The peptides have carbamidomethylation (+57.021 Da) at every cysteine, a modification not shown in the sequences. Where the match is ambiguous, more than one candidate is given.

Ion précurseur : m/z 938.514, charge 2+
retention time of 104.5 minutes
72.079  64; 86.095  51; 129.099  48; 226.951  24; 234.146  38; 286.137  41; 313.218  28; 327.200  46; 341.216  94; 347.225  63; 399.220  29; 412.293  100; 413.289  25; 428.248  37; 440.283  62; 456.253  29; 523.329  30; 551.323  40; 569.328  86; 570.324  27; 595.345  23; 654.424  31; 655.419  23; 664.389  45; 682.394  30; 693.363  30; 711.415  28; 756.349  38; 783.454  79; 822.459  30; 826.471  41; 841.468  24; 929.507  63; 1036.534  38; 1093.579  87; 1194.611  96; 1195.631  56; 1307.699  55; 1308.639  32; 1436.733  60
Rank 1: LGIGVELTGVPFNTMLSK
P(correct): 0.98
Calculated monoisotopic mass: 1875.0176 Da
Bond coverage: 9 of 17
Ion assignments:
72.079 imm. V
86.095 imm. L/I
234.146 y(2)
286.137 int. GVE
327.200 int. GIGV
341.216 b(4)
347.225 y(3)
399.220 int. IGVE
412.293 a(5)
440.283 b(5)
551.323 b(6)-H2O
569.328 b(6)
664.389 b(7)-H2O
693.363 y(6)
783.454 b(8)
822.459 b(9)-H2O
929.507 prec-H2O++
1036.534 y(9)
1093.579 y(10)
1194.611 y(11)
1307.699 y(12)
1436.733 y(13)

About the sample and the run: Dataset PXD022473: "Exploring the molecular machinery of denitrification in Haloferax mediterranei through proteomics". Derived from Haloferax mediterranei ATCC 33500. The sample: strain: R-4 (ATCC 33500); material: membrane fraction (detergent micelles); genotype: wild type; treatment: anaerobic with 50 mM nitrate (denitrifying); time: 6 days anaerobic incubation; medium: 20% salt water with 0.5% yeast extract; extract: Triton X-100 solubilised membrane proteins; method: reversed-phase peptide LC, positive ESI QTOF, Auto MS/MS. Proteins were proteolysed with trypsin. The method of fragmentation was CID.